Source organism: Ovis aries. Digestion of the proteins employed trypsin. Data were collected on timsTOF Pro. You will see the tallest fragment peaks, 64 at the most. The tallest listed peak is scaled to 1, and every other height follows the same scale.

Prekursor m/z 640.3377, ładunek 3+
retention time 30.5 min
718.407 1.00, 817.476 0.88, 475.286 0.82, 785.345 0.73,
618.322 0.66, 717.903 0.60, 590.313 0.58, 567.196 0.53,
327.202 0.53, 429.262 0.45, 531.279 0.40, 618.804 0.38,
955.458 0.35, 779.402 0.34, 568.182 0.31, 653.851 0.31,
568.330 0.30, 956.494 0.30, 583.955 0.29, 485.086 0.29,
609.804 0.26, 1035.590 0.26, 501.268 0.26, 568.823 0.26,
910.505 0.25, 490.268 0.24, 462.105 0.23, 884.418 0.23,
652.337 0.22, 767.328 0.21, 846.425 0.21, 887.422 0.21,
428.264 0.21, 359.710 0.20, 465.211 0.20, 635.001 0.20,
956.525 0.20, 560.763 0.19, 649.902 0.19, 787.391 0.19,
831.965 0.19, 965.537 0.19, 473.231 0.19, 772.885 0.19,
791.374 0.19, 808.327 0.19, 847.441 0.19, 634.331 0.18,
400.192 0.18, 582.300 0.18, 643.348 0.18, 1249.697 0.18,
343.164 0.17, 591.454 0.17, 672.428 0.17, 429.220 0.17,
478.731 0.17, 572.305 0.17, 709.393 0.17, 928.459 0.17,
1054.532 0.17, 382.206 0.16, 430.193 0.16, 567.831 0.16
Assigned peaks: 475.286 y4 | 590.313 y5 | 718.407 y6 | 359.710 y6^2+ | 817.476 y7 | 1035.590 y9 | 567.831 y10^2+ | 1249.697 y11 | 653.851 y12^2+ | 717.903 y13^2+ | 831.965 y15^2+ | 785.345 b7 | 884.418 b8 | 955.458 b9 | 572.305 y5-18 | 709.393 y13-17^2+ | 767.328 b7-18 | 634.331 precursor-18^3+ | 343.164 int GDVA | 430.193 int EKGD | 490.268 int FVKD
Peptide: C(pyrocam)LVEKGDVAFVKDQTVK (fair)